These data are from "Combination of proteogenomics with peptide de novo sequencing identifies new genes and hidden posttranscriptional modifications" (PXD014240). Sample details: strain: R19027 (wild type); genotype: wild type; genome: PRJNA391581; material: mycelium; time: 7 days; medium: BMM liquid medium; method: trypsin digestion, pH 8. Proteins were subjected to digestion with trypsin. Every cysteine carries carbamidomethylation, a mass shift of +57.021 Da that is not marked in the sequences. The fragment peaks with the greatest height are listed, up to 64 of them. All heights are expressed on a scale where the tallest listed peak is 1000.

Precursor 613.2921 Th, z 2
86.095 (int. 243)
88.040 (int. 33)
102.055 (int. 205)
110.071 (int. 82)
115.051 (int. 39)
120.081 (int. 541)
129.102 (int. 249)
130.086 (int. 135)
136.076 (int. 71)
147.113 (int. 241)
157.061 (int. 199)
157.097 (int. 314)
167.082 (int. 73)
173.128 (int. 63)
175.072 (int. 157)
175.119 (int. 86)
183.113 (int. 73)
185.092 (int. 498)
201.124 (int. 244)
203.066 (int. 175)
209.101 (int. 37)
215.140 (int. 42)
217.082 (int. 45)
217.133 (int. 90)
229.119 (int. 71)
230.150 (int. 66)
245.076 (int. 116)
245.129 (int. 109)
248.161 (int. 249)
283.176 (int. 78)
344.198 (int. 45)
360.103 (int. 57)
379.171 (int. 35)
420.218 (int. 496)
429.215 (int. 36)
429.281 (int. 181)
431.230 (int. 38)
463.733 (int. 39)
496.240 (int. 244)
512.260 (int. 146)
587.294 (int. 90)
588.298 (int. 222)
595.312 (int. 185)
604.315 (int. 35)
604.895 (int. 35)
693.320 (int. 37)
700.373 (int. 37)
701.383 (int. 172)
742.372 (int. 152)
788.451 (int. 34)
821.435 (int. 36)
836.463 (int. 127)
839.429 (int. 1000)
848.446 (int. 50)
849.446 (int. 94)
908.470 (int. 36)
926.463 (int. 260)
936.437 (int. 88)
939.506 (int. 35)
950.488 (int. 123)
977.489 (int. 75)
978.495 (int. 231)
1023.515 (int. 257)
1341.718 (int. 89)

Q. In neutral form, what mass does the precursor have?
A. A neutral mass of 1224.570 Da follows from (m/z − 1.00728) × 2.

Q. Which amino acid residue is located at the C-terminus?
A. Lysine, i.e. K.

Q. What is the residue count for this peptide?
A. It contains 11 residues.

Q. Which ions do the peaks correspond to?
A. 88.040 is imm D, 120.081 is imm F, 129.102 is y1-H2O, 130.086 is y1-NH3, 147.113 is y1, 157.097 is internal PS-CO, 167.082 is internal PS-H2O, 175.072 is a2, 185.092 is internal PS, 203.066 is b2, 217.133 is internal PF-CO, 245.129 is internal PF, 344.198 is internal PFV, 420.218 is y7^2, 429.215 is internal PSPF, 431.230 is internal SPFV, 463.733 is y8^2, 496.240 is y4, 512.260 is y9^2, 595.312 is y5, 693.320 is internal PFVSFD, 742.372 is y6, 839.429 is y7, 926.463 is y8, 1023.515 is y9

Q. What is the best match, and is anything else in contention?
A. SDPSPFVSFDK
Posterior probability: 0.99
Next best: none close